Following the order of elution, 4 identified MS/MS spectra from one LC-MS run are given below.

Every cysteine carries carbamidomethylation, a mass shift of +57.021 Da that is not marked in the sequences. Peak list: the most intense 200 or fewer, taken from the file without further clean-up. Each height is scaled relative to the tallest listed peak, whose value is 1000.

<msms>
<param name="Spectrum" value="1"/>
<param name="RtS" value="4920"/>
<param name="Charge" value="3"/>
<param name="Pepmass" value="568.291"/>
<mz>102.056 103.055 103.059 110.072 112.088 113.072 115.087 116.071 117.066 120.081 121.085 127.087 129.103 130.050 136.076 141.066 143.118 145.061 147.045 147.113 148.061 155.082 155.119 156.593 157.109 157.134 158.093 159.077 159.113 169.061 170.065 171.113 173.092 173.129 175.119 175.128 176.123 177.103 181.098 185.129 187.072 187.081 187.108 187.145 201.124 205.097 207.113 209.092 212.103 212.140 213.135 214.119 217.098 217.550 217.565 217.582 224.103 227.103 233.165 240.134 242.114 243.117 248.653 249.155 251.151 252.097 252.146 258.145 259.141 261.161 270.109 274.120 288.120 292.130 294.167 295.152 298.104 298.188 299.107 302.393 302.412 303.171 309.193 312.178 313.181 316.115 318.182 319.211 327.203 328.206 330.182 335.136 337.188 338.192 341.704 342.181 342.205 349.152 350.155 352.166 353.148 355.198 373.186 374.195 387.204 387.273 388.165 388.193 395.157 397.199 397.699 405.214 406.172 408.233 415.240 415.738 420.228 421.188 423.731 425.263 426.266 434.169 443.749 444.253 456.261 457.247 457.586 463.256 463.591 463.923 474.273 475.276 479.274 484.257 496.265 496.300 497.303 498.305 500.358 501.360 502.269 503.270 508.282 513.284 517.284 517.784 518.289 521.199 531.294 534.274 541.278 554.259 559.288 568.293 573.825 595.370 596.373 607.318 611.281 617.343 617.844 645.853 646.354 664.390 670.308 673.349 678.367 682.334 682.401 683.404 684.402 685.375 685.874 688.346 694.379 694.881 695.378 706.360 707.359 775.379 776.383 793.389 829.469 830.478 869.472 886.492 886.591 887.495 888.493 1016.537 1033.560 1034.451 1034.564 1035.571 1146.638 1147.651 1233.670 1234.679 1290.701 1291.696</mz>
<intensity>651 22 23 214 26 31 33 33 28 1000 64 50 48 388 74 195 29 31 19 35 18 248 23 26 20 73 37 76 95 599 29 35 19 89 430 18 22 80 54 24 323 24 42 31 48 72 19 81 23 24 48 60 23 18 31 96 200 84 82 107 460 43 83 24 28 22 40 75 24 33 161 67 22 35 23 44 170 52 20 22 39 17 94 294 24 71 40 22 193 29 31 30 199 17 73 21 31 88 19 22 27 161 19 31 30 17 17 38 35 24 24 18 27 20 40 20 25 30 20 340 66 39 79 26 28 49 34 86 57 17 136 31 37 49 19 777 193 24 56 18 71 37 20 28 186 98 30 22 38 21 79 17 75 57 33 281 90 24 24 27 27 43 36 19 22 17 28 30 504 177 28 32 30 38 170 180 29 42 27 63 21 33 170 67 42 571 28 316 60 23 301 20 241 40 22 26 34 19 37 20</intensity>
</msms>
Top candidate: EGEPGSLFGFSVALHR
Match probability: 99%
Elemental formula: C77H115N21O23; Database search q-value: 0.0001; Observed mass: 1701.851 Da
Peak identities:
immonium F: 120.081
y4: 496.300
a1: 102.056
b2-H2O: 169.061
y8: 886.492
y6: 682.401
internal-PGS: 242.114
y1: 175.119
y3: 425.263
b2: 187.072
y8 M+1: 887.495
y9: 1033.560
y2: 312.178
y5: 595.370
internal-PG: 155.082
y9 M+1: 1034.564
immonium H: 110.072
internal-PGS-H2O: 224.103
y4 M+1: 497.303
y9^2: 517.284
y13^2 M+1: 694.881
y6 M+1: 683.404
y7: 829.469
b3-H2O: 298.104
y13^2: 694.379
internal-PGSL: 355.198
internal-GSL-H2O: 240.134
y9^2 M+1: 517.784
internal-SV-CO: 159.113
y5 M+1: 596.373
internal-SL-CO: 173.129
y13^3: 463.256
internal-EP: 227.103
y4^2: 248.653
internal-LF-CO: 233.165
internal-EP-H2O: 209.092
internal-FG-CO: 177.103
y8^2: 443.749
a2: 159.077
internal-PGSLFG: 559.288
internal-GSL: 258.145
y6^2: 341.704
internal-AL-CO: 157.134
internal-FG: 205.097
b3: 316.115
internal-PGSLF: 502.269
internal-GFS-H2O: 274.120
y7 M+1: 830.478
y3 M+1: 426.266
immonium F M+1: 121.085
y8 M+2: 888.493
parent^3: 568.293
y13^3 M+1: 463.591
y5^2: 298.188
internal-PG-CO: 127.087
y3^2: 213.135
internal-SL: 201.124
y2-NH3: 295.152
y12^2: 645.853
internal-PGS M+1: 243.117
internal-SV: 187.108
y8-NH3: 869.472
y9 M+2: 1035.571
y7^2: 415.240
internal-LFG: 318.182
y12: 1290.701
internal-PGSLF M+1: 503.270
y4-NH3: 479.274
y1-NH3: 158.093
y12^2 M+1: 646.354
b4-H2O: 395.157
internal-GFS: 292.130
internal-VA: 171.113
y11: 1233.670
internal-LF: 261.161
y10^2: 573.825
y13-H2O^2: 685.375
internal-GS: 145.061
y6^2 M+1: 342.205
y9^2 M+2: 518.289
y13-H2O^2 M+1: 685.874
b2-H2O M+1: 170.065
y13^2 M+2: 695.378
internal-VA-CO: 143.118
y6 M+2: 684.402
internal-GS-CO: 117.066
internal-LH: 251.151
y11^2: 617.343
y11^2 M+1: 617.844
y2^2: 156.593
y8^2 M+1: 444.253
immonium R-NH3: 112.088
y10 M+1: 1147.651
internal-AL: 185.129
y2 M+1: 313.181
y4 M+2: 498.305
y4^2 M+1: 249.155
y9-NH3: 1016.537
y2-H2O: 294.167
a1 M+1: 103.059
y10: 1146.638
b7: 670.308
internal-FGF: 352.166
a3: 288.120
y1 M+1: 176.123
y9-H2O^2: 508.282
y1-H2O: 157.109
y12 M+1: 1291.696
b3-H2O M+1: 299.107
y3-NH3: 408.233
y7^2 M+1: 415.738
y6-H2O: 664.390
y11 M+1: 1234.679
internal-GSLF: 405.214
y13^3 M+2: 463.923

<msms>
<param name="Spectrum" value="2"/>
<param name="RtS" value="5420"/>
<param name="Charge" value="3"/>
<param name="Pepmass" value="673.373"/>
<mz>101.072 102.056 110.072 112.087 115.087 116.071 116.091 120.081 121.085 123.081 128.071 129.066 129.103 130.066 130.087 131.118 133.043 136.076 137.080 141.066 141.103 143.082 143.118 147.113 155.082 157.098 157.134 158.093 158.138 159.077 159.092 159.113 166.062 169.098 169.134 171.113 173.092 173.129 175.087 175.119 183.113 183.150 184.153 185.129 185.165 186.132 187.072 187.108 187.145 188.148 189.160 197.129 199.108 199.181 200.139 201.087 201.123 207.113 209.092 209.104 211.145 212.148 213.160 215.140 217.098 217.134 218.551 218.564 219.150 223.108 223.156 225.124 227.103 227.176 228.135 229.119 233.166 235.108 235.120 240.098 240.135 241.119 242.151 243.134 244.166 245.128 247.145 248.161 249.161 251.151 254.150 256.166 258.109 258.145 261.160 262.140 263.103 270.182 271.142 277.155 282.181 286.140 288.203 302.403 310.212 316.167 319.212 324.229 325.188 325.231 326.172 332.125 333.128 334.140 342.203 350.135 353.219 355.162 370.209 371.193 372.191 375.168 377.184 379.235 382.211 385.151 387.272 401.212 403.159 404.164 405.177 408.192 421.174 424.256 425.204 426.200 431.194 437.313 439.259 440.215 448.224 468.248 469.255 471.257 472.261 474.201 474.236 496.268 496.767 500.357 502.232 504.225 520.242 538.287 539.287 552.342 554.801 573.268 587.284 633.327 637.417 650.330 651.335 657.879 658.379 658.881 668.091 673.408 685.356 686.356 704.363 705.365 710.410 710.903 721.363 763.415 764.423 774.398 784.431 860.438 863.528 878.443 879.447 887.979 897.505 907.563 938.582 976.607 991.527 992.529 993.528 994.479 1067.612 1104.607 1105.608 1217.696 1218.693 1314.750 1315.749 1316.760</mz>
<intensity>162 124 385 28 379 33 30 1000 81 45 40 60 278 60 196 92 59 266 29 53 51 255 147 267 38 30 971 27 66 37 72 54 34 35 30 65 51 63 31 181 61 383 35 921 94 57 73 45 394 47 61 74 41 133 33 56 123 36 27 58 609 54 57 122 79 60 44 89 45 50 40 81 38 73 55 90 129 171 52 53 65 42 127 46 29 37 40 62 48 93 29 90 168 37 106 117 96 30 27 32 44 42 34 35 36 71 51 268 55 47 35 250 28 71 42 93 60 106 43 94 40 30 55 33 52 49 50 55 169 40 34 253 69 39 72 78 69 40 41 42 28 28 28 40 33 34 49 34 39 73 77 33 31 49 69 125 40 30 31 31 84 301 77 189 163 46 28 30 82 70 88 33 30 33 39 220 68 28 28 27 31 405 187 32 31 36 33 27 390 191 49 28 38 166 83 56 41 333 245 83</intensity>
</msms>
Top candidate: LAADFSVPLIIDIK[GG]CTK
Match probability: 99%
Elemental formula: C91H152N22O27S; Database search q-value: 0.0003; Observed mass: 2017.097 Da
Peak identities:
immonium F: 120.081
a2: 157.134
b2: 185.129
y6: 878.443
y7: 991.527
y10: 1314.750
y4: 650.330
y1-H2O: 129.103
internal-PLI: 324.229
y1: 147.113
y3: 408.192
internal-DFS-H2O: 332.125
y10 M+1: 1315.749
y5: 763.415
y1-NH3: 130.087
y7 M+1: 992.529
y10^2: 657.879
y6 M+1: 879.447
internal-AAD: 258.109
y8: 1104.607
y10^2 M+1: 658.379
internal-PLIID: 552.342
b4: 371.193
internal-DFS: 350.135
b3: 256.166
b7: 704.363
y8 M+1: 1105.608
y10 M+2: 1316.760
immonium F M+1: 121.085
y4 M+1: 651.335
internal-ADF: 334.140
internal-ADFS: 421.174
y5 M+1: 764.423
a2 M+1: 158.138
y2: 248.161
immonium C(cam): 133.043
b2 M+1: 186.132
y9: 1217.696
y5^2: 382.211
y7 M+2: 993.528
internal-PLI M+1: 325.231
y10^2 M+2: 658.881
internal-IID: 342.203
y9 M+1: 1218.693
internal-PLII: 437.313
internal-DIK[GG]: 471.257
y7^2 M+1: 496.767
internal-VPL: 310.212
y7^2: 496.268
internal-AADF: 405.177
b7 M+1: 705.365
internal-K[GG]CT: 504.225
y2-NH3^2: 116.071
b6-H2O: 587.284
internal-DFS-H2O M+1: 333.128
y6-H2O: 860.438

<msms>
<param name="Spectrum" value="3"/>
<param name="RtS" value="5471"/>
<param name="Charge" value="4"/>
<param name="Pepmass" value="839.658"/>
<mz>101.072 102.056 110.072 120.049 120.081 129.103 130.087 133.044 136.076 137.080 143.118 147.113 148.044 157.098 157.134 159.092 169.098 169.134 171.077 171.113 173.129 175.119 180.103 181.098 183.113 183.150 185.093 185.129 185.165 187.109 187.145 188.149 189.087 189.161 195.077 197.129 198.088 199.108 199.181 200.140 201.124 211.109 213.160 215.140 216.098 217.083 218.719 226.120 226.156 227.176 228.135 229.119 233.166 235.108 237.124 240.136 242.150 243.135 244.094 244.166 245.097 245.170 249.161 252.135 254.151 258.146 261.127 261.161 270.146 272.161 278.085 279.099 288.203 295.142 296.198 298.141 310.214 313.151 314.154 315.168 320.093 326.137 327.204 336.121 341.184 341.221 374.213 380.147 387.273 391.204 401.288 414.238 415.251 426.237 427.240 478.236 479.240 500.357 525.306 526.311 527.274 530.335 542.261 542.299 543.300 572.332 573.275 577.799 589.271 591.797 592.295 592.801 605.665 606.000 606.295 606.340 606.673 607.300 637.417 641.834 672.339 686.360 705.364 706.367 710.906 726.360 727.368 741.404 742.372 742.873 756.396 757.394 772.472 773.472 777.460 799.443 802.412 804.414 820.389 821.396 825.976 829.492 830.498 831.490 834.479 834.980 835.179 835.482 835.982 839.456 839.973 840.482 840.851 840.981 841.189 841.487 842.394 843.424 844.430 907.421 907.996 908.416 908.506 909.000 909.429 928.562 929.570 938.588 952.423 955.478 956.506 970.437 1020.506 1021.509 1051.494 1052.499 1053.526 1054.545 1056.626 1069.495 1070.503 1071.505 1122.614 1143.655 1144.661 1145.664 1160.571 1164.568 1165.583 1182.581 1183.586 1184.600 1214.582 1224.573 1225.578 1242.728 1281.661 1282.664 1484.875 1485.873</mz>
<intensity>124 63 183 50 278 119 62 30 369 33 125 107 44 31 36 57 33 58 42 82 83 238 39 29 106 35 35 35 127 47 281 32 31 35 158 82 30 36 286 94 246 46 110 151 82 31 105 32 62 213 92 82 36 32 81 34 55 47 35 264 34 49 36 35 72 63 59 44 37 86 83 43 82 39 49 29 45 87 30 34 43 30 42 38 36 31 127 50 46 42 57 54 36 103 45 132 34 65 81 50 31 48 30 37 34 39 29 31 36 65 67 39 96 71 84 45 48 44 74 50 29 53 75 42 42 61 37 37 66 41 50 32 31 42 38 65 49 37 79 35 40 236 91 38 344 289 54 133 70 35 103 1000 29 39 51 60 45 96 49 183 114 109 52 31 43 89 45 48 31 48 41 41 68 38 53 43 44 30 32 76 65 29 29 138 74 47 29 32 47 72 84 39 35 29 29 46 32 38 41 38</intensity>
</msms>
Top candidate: EVDPTGHSFVLVTSLGLTYDGM[Oxidation]LSDVQSM[Oxidation]PK
Match probability: 90%
Elemental formula: C146H231N35O51S2; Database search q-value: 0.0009; Observed mass: 3354.603 Da
Peak identities:
immonium Y: 136.076
immonium F: 120.081
y2: 244.166
a2: 201.124
immonium H: 110.072
y8: 907.421
y4: 478.236
immonium Q: 101.072
y1-H2O: 129.103
y1: 147.113
y8-CH4SO: 843.424
internal-GLT: 272.161
b11 M+1: 1183.586
y5: 606.295
b2: 229.119
y7: 820.389
b10: 1069.495
y6: 705.364
b11: 1182.581
internal-GLT-H2O: 254.151
y9: 1020.506
b11^2 M+1: 592.295
b11^2: 591.797
b10 M+1: 1070.503
a1: 102.056
internal-SLG: 258.146
y2-H2O: 226.156
y1-NH3: 130.087
b14-H2O^2: 726.360
y4-CH4SO: 414.238
b10-H2O: 1051.494
y7-CH4SO: 756.396
internal-TYD: 380.147
y2 M+1: 245.170
y8-CH4SO M+1: 844.430
b2-H2O: 211.109
y5 M+1: 607.300
b10-H2O M+1: 1052.499
internal-DGM[Oxidation]: 320.093
y3: 391.204
y6 M+1: 706.367
y3-CH4SO: 327.204
y9-CH4SO: 956.506
b9: 970.437
b11^2 M+2: 592.801
b12 M+1: 1282.664
internal-YDG: 336.121
y9 M+1: 1021.509
y5-CH4SO: 542.299
y5-NH3: 589.271
y7 M+1: 821.396
internal-SLG-H2O: 240.136
internal-VQS: 315.168
y4 M+1: 479.240
immonium Y M+1: 137.080
b12: 1281.661
y7-CH4SO M+1: 757.394
b11-H2O: 1164.568
b9-H2O: 952.423
b3-H2O: 326.137
y11-CH4SO: 1160.571
y11 M+1: 1225.578
b10 M+2: 1071.505
y11: 1224.573

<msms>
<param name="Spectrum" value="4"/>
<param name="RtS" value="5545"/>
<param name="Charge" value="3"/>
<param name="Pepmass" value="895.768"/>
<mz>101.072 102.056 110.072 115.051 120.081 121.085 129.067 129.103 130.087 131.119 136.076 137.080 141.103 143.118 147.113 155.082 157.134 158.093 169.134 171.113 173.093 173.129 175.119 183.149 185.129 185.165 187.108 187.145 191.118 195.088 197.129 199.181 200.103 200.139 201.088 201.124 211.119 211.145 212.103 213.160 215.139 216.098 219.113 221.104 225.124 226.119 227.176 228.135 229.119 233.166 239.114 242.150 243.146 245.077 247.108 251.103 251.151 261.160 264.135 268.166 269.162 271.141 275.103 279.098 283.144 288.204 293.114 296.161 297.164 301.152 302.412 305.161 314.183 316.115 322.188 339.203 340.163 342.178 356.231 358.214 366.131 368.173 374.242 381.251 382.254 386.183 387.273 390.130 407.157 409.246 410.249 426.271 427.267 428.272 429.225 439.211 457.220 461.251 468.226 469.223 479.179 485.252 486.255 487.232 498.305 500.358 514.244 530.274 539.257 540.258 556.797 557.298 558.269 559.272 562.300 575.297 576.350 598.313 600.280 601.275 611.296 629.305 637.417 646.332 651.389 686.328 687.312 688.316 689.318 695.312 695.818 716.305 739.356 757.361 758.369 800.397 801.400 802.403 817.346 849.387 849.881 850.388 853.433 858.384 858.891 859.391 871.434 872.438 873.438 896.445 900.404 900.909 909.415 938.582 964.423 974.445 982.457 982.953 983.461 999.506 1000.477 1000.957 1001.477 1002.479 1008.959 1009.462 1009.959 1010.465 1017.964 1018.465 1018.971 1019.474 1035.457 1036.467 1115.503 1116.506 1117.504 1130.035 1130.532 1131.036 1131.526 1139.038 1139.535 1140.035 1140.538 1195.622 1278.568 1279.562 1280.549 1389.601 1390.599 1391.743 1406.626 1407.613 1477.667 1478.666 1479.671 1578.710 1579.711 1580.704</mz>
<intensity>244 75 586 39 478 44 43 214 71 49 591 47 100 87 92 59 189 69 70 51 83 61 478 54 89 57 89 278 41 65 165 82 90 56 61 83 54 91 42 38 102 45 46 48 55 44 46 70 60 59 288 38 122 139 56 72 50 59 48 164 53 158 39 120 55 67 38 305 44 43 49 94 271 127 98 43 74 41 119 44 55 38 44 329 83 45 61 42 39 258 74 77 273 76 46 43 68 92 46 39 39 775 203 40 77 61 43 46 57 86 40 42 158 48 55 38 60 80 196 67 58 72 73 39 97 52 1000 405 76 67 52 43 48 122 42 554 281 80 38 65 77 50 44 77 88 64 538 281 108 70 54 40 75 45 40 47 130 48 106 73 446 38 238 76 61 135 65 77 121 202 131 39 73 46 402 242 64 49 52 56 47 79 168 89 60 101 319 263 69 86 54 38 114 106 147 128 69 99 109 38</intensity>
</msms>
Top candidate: [Gln->pyro-Glu]-QLALK[GG]AFTHTAQYDEAISDYFR
Match probability: 99%
Elemental formula: C122H177N31O38; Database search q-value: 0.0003; Observed mass: 2684.282 Da
Peak identities:
y5: 687.312
y3: 485.252
immonium Y: 136.076
immonium H: 110.072
y6: 800.397
y7: 871.434
immonium F: 120.081
y1: 175.119
y8: 1000.477
y5 M+1: 688.316
y9: 1115.503
a4: 381.251
y10: 1278.568
b3: 296.161
internal-TH: 239.114
y7 M+1: 872.438
y6 M+1: 801.400
internal-ALK[GG]: 427.267
internal-K[GG]A: 314.183
y10 M+1: 1279.562
b4: 409.246
immonium Q: 101.072
y9 M+1: 1116.506
y8 M+1: 1001.477
y3 M+1: 486.255
y17^2 M+1: 1018.465
y4: 600.280
internal-LA-CO: 157.134
y18^2 M+1: 1139.535
a2: 197.129
a3: 268.166
y12: 1477.667
internal-DE: 245.077
y17-NH3^2: 1009.462
y17^2 M+2: 1018.971
y16^2: 982.457
y12 M+1: 1478.666
internal-DEA: 316.115
y17^2: 1017.964
internal-YD: 279.098
internal-LK[GG]: 356.231
y11: 1406.626
y13 M+1: 1579.711
y7 M+2: 873.438
y16^2 M+2: 983.461
y13: 1578.710
y2: 322.188
b5: 651.389
y2-NH3: 305.161
internal-K[GG]AF: 461.251
internal-AQ: 200.103
internal-LA: 185.129
y18^2 M+2: 1140.035
y14^2 M+1: 858.891
y11-NH3: 1389.601
internal-IS: 201.124
a4 M+1: 382.254
internal-TA: 173.093
y6 M+2: 802.403
y18^2: 1139.038
y17-NH3^2 M+2: 1010.465
internal-ALK[GG]A: 498.305
y14-NH3^2: 849.881
y14^2: 858.384
y5 M+2: 689.318
y8 M+2: 1002.479
internal-ALK[GG] M+1: 428.272
immonium E: 102.056
internal-THT: 340.163
b4 M+1: 410.249
internal-YD-CO: 251.103
y12 M+2: 1479.671
y1-NH3: 158.093
internal-AFTH: 457.220
y17-NH3^2 M+1: 1009.959
y14-H2O^2: 849.387
y14^2 M+2: 859.391
y9 M+2: 1117.504
y17-H2O^2: 1008.959
internal-IS-CO: 173.129
internal-EA: 201.088
y18^2 M+3: 1140.538
internal-TA-H2O: 155.082
y18-H2O^2 M+2: 1131.036
internal-K[GG]AFT: 562.300
b2: 225.124
internal-SDY: 366.131
internal-TH-CO: 211.119
y11-NH3 M+1: 1390.599
y15-NH3^2: 900.404
y18-H2O^2 M+1: 1130.532
y14-NH3^2 M+1: 850.388
y18-H2O^2: 1130.035
internal-TH-H2O: 221.104
y16^2 M+1: 982.953
immonium Y M+1: 137.080
y3-NH3: 468.226
internal-AF: 219.113
internal-FTH: 386.183
immonium F M+1: 121.085
b3 M+1: 297.164
internal-TAQ: 301.152
internal-AF-CO: 191.118
internal-FTHT: 487.232
y15-NH3^2 M+1: 900.909
internal-YDEA: 479.179
y17^2 M+3: 1019.474
internal-QYD: 407.157
y13 M+2: 1580.704
internal-FTH-H2O: 368.173

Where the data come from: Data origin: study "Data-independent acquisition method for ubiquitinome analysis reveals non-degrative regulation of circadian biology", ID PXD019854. Organism of origin: Homo sapiens. Peptides were produced with trypsin as the protease. MS2 spectra: HCD, acquired on Q Exactive.